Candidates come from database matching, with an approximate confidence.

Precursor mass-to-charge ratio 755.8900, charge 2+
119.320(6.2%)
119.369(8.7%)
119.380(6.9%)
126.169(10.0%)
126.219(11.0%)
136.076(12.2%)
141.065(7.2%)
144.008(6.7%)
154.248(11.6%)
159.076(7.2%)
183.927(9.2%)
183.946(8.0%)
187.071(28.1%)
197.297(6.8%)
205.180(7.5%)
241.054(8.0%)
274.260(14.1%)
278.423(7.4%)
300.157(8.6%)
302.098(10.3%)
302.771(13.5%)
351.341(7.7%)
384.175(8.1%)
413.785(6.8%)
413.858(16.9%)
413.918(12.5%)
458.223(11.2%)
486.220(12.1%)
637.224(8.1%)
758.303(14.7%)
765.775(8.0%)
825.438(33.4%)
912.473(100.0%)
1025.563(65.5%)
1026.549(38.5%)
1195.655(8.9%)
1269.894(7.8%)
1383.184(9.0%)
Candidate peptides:
#1 ADEGLISGWLFFR (very likely, 90%)
Calculated monoisotopic mass: 1509.7616 Da
Precursor error: +2.5 ppm
Share of listed intensity explained: 49%
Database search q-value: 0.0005
Protein: Calcium-transporting ATPase sarcoplasmic/endoplasmic reticulum type (SERCA, P22700)
Residues: 824-836
Taxon: Drosophila melanogaster
Observed mass: 1509.765 Da
Residues the ladder does not order: A1-D2, G4-L5, G8-R13
What each peak is: 825.438 y6, 912.473 y7, 1025.563 y8, 1195.655 y10, 187.071 b2, 486.220 b5, 159.076 a2, 458.223 a5, 300.157 internal EGL, 302.098 internal DEG

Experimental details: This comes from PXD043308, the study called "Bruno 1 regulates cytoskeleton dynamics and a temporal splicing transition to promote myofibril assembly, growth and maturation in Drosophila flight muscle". Organism(s): Drosophila melanogaster. Experimental condition: material: flight muscle. Digestion was done with trypsin. Mass spectrometer: Q Exactive HF. Fragmentation method: HCD.